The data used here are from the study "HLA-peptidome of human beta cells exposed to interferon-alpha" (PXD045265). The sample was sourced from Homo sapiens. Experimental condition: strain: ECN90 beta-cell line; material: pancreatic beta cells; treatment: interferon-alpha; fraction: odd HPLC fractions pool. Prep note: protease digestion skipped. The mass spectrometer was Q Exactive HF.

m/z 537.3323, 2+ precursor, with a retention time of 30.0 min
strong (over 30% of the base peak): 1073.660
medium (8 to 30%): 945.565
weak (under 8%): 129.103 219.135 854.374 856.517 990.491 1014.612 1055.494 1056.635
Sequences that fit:
1. RIVFPSRAK: tentative, 60%
Peak assignments: [(129.103, "y1-H2O"), (856.517, "b7"), (1073.660, "precursor")]